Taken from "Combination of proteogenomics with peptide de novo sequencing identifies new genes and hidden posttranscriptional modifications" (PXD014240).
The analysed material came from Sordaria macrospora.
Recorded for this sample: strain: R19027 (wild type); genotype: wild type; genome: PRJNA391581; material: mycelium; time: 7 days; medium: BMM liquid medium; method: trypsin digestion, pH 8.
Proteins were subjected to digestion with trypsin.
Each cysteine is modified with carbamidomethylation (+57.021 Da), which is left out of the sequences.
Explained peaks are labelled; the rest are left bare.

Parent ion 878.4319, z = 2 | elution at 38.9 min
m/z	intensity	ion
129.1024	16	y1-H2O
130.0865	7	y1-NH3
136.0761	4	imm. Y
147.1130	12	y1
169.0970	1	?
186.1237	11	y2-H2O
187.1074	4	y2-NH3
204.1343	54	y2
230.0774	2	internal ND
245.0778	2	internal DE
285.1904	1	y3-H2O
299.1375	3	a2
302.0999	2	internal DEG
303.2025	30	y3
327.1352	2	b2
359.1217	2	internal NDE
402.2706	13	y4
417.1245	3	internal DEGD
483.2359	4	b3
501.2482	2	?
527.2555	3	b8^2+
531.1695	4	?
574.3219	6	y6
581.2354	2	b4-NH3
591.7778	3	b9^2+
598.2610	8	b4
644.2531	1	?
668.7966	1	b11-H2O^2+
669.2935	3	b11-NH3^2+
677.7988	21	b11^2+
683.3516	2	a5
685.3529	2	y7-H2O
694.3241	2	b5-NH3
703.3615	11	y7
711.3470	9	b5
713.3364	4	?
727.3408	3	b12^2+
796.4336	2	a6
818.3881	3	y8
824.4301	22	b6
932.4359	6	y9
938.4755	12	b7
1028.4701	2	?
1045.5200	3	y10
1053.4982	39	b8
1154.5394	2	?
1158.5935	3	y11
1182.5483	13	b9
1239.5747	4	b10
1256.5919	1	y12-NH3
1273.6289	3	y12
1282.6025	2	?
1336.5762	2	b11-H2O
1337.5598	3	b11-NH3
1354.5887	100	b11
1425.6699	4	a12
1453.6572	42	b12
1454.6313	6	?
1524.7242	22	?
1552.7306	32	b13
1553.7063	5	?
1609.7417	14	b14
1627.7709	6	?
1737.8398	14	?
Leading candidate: YYRDIINDEGDVVGK
Probability: 99%
Modified residues: none; Intensity explained: 89%; Cleavages seen: 13 of 14; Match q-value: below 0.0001; From protein: Heterokaryon incompatibility domain-containing protein (SMACR_08522, A0A8S8ZHQ2); Measured neutral mass: 1754.849 Da; Order not shown by the fragments: none